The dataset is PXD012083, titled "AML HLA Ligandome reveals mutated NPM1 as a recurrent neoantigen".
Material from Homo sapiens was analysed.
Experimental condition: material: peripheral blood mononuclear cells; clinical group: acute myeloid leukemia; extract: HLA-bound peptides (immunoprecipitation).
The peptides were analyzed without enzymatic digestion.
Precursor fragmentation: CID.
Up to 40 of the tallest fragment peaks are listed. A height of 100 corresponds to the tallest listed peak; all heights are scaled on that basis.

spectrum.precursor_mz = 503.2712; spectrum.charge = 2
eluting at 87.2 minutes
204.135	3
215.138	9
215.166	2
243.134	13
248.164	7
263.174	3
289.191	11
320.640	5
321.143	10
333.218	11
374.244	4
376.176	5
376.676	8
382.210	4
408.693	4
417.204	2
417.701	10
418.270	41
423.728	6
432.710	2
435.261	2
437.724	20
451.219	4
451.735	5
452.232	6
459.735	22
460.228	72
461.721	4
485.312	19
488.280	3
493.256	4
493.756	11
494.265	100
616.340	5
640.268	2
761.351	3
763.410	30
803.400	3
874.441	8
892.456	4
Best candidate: LEFQREAI
Match probability: 50%
Next best: IEFQREAL, 50%
I/L variants: identical fragment masses.
Ion assignments, taking the likeliest candidate:
215.138  a2+
243.134  b2+
382.210  y6++
437.724  b7++
488.280  y4+
494.265  p-H2O++
616.340  y5+
763.410  y6+
803.400  b6+
874.441  b7+
892.456  y7+